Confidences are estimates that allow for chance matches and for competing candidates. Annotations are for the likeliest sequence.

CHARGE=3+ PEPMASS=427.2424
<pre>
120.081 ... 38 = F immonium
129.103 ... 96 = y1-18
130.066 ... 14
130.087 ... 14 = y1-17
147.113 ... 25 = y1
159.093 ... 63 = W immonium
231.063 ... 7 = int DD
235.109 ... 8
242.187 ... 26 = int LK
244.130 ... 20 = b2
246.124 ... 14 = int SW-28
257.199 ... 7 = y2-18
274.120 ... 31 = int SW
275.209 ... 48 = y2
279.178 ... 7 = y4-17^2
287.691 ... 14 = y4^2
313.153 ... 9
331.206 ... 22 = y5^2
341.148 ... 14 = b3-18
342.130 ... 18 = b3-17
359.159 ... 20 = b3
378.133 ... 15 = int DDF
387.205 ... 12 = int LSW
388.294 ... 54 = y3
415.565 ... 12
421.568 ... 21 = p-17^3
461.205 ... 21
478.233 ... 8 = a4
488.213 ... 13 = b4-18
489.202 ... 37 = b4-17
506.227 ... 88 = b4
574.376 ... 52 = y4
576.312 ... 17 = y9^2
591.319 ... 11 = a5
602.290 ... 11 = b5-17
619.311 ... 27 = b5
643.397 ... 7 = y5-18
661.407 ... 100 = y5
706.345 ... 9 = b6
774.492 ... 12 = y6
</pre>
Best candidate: KDDFLSWLKK
ID confidence: 0.99
PTMs: none
Elemental formula: C61H94N14O16
Error: +6.4 ppm
Bond coverage: 9 of 9
Source protein: 4Fe-4S ferredoxin-type, iron-sulphur binding domain protein (DEACI_4124, A0A8S0X1U4)
Taxon: Acididesulfobacillus acetoxydans
Neutral mass: 1278.705 Da
Order not fixed by the main ion series: none

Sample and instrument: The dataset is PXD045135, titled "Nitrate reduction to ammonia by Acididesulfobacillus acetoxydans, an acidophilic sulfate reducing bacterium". The sample was prepared from Acididesulfobacillus acetoxydans. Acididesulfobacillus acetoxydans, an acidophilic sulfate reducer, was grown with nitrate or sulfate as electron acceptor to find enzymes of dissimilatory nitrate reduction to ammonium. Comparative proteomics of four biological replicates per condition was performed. Experimental condition: strain: DSM 29876; material: cells; medium: anoxic basal medium with glycerol and yeast extract; time: mid-exponential phase; treatment: sulfate as electron acceptor (20 mM sulfate). Protease for the digest: trypsin. Fragmentation: HCD; instrument: Orbitrap Exploris 480.